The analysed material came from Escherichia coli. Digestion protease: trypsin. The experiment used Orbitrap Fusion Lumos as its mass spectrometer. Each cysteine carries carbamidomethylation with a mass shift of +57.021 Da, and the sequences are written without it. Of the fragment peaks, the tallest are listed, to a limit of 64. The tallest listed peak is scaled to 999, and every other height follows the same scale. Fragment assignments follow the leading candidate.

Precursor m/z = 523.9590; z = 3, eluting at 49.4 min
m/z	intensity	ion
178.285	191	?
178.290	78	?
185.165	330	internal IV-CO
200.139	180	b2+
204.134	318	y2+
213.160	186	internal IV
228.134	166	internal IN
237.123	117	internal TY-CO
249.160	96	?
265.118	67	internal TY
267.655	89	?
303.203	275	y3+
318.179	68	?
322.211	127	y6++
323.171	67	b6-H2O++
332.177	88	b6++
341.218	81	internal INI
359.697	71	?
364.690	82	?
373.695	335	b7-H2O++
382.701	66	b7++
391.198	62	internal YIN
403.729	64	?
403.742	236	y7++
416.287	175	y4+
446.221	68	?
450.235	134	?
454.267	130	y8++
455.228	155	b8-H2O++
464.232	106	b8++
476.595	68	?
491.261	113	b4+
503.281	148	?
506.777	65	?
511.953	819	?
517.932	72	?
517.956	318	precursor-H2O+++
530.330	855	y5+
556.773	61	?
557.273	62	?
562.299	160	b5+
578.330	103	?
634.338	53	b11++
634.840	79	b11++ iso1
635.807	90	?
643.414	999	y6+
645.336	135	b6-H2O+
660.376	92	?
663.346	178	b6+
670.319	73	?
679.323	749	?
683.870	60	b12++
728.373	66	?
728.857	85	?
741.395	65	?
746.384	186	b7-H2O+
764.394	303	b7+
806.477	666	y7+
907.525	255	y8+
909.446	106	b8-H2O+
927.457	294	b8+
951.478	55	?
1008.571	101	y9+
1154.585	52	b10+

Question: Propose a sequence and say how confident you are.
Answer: {"AKQYATTYINIVGK": "high"}

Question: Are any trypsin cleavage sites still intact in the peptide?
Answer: 1 missed: after K2.